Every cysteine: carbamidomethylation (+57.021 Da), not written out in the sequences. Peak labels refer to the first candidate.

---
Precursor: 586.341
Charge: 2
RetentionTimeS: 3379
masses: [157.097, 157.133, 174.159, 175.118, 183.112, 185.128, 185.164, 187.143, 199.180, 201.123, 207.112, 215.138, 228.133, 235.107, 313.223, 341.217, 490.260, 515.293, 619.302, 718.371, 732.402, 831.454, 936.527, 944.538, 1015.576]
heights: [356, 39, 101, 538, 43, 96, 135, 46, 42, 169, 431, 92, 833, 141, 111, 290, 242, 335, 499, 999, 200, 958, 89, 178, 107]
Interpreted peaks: 175.12 [y1 +R] | 490.26 [y4 +TVD] | 619.30 [y5 +E] | 718.37 [y6 +V] | 831.45 [y7 +L] | 944.54 [y8 +L] | 1015.58 [y9 +A] | 157.10 [b2 +GV] | 228.13 [b3 +A] | 341.22 [b4 +L] | 313.22 [a4] | 157.13 [internal AL-CO] | 183.11 [internal TV-H2O] | 185.13 [internal AL] | 201.12 [internal TV]
Proposed sequence: GVALLVETVDR
Confidence: 90%
PTMs: none
Monoisotopic mass: 1170.6608 Da
Backbone bonds with an ion: 7 of 10
Residues whose order the peaks leave open: G1-V2, T8-D10

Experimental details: The peptides come from proteins digested with trypsin. Instrument for these spectra: Q Exactive.